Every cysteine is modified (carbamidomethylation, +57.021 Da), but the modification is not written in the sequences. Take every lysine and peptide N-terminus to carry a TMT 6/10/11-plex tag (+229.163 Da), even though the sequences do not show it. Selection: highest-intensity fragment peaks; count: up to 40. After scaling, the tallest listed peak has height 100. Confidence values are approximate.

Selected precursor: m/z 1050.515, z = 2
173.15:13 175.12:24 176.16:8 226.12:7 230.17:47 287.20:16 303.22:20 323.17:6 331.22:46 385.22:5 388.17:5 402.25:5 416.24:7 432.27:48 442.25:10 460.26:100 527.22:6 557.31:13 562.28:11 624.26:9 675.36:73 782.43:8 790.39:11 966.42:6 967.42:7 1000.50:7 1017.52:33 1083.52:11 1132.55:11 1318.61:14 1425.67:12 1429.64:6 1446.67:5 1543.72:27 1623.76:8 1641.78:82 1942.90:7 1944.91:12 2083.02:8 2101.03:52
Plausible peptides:
  TEPPQGEDQVDICNLR (very strong)
Mods: only the fixed ones | Formula: C84[13C]4H143N24[15N]O32S | Calculated monoisotopic mass: 2099.0156 Da | Intensity explained: 72% | Protein's organism: Homo sapiens | Order not fixed by the main ion series: G6-E7, Q9-V10, N14-L15
Assigned peaks: 460.26 (b2) | 675.36 (y5) | 432.27 (a2) | 230.17 (intact tag) | 331.22 (b1) | 1017.52 (y8) | 1543.72 (y13) | 175.12 (y1) | 303.22 (a1) | 1318.61 (y11) | 557.31 (b3) | 1425.67 (b11) | 1083.52 (b8) | 790.39 (y6) | 1132.55 (y9) | 562.28 (y4) | 442.25 (b2-H2O) | 624.26 (internal PPQGED) | 1623.76 (y14-NH3) | 782.43 (b5) | 226.12 (internal PQ) | 1000.50 (y8-NH3) | 1429.64 (y12-NH3) | 323.17 (internal PPQ) | 385.22 (y3-NH3) | 402.25 (y3) | 388.17 (internal ICN) | 1446.67 (y12)

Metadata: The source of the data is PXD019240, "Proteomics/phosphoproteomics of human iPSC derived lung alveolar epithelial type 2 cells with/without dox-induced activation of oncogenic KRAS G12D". Taxonomy: Homo sapiens. The sample: strain: iPSC line with NKX2-1 GFP and SFTPC tdTomato reporters; material: iPSC-derived alveolar epithelial type 2 cells; genotype: doxycycline-inducible KRAS G12D in AAVS1; extract: whole proteome; tmt mix: doxycycline vs vehicle. Proteolysis: trypsin. The spectra were recorded on Q Exactive HF-X. Processing: isotope clusters collapsed and converted to charge 1; other peaks left as measured.